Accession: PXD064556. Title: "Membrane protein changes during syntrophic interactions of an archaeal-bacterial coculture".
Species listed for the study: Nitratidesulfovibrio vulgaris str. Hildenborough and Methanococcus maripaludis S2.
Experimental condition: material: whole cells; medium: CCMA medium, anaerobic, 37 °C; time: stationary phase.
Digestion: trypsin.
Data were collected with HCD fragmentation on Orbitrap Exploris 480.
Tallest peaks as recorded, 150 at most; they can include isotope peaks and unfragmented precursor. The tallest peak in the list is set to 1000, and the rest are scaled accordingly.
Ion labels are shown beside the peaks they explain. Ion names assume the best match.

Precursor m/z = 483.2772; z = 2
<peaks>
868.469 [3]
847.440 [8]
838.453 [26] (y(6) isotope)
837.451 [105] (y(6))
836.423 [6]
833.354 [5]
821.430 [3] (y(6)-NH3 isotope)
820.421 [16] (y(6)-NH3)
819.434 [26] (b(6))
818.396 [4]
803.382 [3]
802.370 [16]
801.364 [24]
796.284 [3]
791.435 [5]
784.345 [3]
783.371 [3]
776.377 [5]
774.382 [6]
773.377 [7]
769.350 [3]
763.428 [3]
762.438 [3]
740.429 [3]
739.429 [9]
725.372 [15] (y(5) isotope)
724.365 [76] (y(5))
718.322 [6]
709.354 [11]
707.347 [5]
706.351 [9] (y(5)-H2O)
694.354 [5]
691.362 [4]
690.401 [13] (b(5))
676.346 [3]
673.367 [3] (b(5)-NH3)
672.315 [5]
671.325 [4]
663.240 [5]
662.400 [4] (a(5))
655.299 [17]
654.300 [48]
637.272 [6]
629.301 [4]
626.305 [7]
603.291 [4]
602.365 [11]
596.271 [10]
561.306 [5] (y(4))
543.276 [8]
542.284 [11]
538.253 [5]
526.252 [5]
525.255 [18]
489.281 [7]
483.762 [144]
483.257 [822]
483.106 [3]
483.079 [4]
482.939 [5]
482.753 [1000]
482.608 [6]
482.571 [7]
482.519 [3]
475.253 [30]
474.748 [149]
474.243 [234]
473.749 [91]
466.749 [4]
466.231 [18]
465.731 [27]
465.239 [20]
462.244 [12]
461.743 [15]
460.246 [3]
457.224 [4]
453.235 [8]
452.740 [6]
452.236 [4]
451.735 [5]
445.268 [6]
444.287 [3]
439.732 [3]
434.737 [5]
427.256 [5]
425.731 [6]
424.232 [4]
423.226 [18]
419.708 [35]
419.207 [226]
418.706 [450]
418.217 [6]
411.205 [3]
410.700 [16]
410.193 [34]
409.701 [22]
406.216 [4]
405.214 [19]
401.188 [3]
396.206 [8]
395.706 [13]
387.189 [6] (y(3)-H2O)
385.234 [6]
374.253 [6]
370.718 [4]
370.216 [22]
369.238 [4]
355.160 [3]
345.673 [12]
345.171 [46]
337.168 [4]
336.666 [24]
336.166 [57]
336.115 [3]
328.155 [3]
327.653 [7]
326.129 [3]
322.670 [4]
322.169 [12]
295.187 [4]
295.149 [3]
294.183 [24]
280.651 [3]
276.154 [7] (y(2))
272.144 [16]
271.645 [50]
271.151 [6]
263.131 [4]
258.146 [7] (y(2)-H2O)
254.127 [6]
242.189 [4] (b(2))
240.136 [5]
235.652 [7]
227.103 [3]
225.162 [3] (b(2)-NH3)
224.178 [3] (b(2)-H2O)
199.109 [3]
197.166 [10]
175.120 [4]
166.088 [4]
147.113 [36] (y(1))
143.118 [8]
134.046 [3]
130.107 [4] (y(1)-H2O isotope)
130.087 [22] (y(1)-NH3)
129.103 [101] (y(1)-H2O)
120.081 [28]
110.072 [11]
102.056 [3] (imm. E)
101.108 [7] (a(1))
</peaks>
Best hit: KLYREEK 99%
Elemental formula: C43H72N12O13
Error: +5.9 ppm
Explained intensity: 11%
Source protein: Formate dehydrogenase, alpha subunit, selenocysteine-containing (fdnG-2, Q728X0)
Taxon: Nitratidesulfovibrio vulgaris
Observed mass: 964.540 Da
Stretches of unproven order: R4-E5
Looks chimeric with: NRRDEFK/2 at m/z 482.75, with 271.151 [b(2)], 294.183 [y(2)], 423.226 [y(3)], 427.256 [b(3)], 538.253 [y(4)], 542.284 [b(4)], 671.325 [b(5)], 694.354 [y(5)], 818.396 [b(6)]